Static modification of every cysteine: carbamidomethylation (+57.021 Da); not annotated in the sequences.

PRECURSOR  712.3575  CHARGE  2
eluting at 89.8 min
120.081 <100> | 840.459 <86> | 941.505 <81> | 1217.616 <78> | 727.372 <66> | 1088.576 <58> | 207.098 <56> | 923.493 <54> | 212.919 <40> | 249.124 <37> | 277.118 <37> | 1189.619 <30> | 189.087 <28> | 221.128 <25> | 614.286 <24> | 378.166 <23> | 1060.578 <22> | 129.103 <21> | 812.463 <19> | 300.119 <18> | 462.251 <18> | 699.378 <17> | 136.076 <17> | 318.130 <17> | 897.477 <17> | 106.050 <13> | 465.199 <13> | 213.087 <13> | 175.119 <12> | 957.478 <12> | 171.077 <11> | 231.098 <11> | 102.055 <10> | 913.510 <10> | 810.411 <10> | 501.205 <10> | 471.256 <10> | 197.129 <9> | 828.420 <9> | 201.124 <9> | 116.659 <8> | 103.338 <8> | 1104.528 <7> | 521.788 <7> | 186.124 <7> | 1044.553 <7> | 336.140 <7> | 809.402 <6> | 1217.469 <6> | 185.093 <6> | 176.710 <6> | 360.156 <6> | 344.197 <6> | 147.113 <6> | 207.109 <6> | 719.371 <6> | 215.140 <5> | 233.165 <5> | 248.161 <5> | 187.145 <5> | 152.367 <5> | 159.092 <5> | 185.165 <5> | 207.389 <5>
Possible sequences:
1) NDRDLILTFETS (confidence 0.99)
PTMs: none
Elemental formula: C61H98N16O23
Theoretical neutral mass: 1422.6991 Da
Precursor mass error: +1.0 ppm
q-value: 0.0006
Measured neutral mass: 1422.700 Da
Residues the ladder does not order: N1-D4
Explained peaks: 120.081 immonium F, 840.459 b(7), 941.505 b(8), 1217.616 b(10), 727.372 b(6), 1088.576 b(9), 207.098 y(2), 249.124 int TF, 277.118 int FE, 1189.619 a(10), 189.087 y(2)-H2O, 221.128 int TF-CO, 614.286 b(5), 378.166 int TFE, 1060.578 a(9), 812.463 a(7), 462.251 b(8)-H2O²⁺, 699.378 a(6), 318.130 y(3)-H2O, 106.050 y(1), 465.199 y(4)-H2O, 213.087 int ET-H2O, 231.098 int ET, 102.055 immonium E, 913.510 a(8), 501.205 b(4), 471.256 b(8)²⁺, 197.129 int LT-H2O, 336.140 y(3), 360.156 int TFE-H2O, 215.140 int LT, 187.145 int LT-CO

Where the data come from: Sample organism: Stylophora pistillata. Recorded for this sample: material: skeleton (cleaned skeletal powder); treatment: BS3 cross-linking; extract: EDTA-soluble skeletal organic matrix. The peptides result from digestion with trypsin. What were the spectra measured on? Q Exactive HF.